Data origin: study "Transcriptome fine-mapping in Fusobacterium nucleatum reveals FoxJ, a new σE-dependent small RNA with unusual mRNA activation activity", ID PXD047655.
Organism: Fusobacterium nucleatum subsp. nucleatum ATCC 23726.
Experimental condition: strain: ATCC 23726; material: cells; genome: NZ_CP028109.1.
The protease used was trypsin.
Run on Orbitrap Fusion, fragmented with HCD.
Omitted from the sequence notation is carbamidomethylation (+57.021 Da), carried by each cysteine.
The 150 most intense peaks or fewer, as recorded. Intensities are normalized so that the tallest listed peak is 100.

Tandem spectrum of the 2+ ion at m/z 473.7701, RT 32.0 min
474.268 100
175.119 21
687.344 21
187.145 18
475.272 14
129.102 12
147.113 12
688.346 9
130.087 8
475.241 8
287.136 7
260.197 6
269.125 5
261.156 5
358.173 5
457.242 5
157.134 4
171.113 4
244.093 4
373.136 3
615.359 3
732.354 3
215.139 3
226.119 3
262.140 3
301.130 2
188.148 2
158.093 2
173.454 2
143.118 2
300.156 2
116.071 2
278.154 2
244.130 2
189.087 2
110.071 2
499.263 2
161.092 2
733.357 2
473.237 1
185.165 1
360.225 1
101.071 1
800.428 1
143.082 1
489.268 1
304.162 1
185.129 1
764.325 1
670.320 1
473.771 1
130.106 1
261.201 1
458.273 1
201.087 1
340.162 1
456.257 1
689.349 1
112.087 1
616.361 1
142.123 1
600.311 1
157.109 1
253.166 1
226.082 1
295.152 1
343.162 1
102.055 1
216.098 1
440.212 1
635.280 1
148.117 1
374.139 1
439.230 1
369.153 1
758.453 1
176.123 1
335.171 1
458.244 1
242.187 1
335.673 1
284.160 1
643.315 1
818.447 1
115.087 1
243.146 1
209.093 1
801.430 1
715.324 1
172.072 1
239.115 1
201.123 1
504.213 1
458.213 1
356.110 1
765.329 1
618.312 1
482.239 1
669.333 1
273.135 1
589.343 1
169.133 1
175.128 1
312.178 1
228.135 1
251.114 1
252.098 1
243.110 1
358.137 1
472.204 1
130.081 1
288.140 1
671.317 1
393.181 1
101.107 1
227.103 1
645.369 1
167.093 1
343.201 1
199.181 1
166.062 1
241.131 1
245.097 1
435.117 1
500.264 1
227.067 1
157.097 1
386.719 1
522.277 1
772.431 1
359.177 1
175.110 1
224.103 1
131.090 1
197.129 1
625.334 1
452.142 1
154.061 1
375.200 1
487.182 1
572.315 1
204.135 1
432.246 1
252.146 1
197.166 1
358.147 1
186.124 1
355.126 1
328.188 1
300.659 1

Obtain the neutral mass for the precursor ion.
945.526 Da, which is the difference m/z − 1.00728 multiplied by 2.

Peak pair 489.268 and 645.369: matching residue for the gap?
The spacing comes out at 156.101. That corresponds to arginine (R), residue mass 156.101.

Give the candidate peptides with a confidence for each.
{"STIRNDLK": 0.99}

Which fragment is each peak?
y1 at 147.113, y2 at 260.197, y4 at 489.268, y5 at 645.369, y6 at 758.453, b2 at 189.087, b4 at 458.273, b5 at 572.315, b6 at 687.344, b7 at 800.428, y1-H2O at 129.102, y1-NH3 at 130.087, y2-H2O at 242.187, b3-H2O at 284.160, b6-H2O at 669.333, b6-NH3 at 670.320, b6-H2O²⁺ at 335.171, a2 at 161.092, a7 at 772.431, p²⁺ at 473.771, int(NDL) at 343.162, int(IRND) at 499.263, Imm-K at 101.107, Imm-R-NH3 at 112.087, y1-H2O isotope at 130.106, y1-NH3 isotope at 131.090, y1 isotope at 148.117, y2 isotope at 261.201, int(IRND) isotope at 500.264, b6 isotope at 688.346, b6 2nd isotope at 689.349, b7 isotope at 801.430